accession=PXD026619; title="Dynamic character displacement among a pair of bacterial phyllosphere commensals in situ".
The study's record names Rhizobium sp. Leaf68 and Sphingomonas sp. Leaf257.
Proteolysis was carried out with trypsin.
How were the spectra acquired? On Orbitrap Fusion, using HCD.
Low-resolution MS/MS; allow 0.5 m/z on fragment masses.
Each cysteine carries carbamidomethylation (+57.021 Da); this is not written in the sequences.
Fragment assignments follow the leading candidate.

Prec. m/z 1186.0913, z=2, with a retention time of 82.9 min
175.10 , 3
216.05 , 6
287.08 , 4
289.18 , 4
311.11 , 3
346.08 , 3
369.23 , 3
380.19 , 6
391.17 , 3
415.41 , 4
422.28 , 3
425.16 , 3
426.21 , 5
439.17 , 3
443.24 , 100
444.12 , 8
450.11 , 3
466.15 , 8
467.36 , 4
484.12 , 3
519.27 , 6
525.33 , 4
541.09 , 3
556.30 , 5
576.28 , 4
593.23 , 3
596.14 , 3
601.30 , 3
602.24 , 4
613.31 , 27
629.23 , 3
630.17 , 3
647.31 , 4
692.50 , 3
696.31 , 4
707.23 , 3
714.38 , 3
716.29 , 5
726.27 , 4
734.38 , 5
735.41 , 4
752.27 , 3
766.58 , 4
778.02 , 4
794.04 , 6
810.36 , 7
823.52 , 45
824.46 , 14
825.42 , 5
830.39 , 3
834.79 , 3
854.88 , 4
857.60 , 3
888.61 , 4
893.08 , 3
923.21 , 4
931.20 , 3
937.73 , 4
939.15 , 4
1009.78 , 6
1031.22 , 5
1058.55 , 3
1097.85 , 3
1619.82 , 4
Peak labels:
- 175.10: y1 +R
- 289.18: y3 +GG
- 346.08: y4 +G
- 443.24: y5 +P
- 556.30: y6 +L
- 613.31: y7 +G
- 726.27: y8 +I
- 823.52: y9 +P
- 1619.82: y16
- 216.05: b2 +SQ
- 287.08: b3 +A
- 752.27: b8
- 425.16: y5-H2O
- 426.21: y5-NH3
- 484.12: b6-H2O
- 647.31: b7-H2O
- 734.38: b8-H2O
- 1058.55: b11-H2O
- 444.12: y5 M+1
- 824.46: y9 M+1
Leading candidate: SQAGASYSPQVASQWPIGLPGGGR
Assignment confidence: 0.99
Elemental formula: C104H159N31O33
Cleavages seen: 11 of 23
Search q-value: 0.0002
Observed mass: 2370.168 Da
Residues whose order the peaks leave open: S1-Q2, G4-S8, P9-W15